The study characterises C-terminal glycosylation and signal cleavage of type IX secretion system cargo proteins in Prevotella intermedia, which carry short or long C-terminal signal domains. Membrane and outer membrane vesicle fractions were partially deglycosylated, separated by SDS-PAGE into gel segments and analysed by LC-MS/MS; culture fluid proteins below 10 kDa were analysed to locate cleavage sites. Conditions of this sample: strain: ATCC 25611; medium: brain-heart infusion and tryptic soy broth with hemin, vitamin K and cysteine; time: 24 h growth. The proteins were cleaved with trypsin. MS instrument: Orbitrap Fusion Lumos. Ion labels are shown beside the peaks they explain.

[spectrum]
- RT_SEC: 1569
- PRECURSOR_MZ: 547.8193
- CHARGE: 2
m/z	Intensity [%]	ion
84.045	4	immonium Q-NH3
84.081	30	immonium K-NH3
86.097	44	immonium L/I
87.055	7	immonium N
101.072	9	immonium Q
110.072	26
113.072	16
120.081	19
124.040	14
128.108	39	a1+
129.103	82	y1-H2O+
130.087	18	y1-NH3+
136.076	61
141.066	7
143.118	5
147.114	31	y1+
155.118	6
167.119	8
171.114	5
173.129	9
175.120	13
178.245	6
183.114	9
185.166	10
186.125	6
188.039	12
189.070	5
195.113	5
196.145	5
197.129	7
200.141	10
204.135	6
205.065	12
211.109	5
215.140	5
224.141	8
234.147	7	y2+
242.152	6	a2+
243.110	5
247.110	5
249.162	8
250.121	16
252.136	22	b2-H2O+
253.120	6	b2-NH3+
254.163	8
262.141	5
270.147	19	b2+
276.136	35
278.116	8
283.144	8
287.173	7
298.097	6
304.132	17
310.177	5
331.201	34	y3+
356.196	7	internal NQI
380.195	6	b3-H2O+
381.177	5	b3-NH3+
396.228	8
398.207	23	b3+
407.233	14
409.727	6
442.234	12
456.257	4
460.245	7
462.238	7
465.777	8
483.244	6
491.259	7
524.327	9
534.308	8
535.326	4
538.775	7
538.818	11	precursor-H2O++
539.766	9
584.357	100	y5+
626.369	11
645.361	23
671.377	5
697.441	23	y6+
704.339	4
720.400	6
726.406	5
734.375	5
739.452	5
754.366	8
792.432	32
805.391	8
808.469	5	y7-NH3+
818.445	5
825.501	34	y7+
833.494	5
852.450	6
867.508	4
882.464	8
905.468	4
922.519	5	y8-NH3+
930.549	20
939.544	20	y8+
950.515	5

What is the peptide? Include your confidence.
[+42.0106]-INQIPRPSK, 85% / something else, 15%

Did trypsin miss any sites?
None.

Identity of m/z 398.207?
The signal at m/z 398.207 corresponds to b3+, namely the first 3 residues (INQ), charge 1+.

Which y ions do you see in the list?
y1, y2, y3, y5, y6, y7 and y8.

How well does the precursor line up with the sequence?
The m/z calculates to 547.8195, so the error is -0.3 ppm.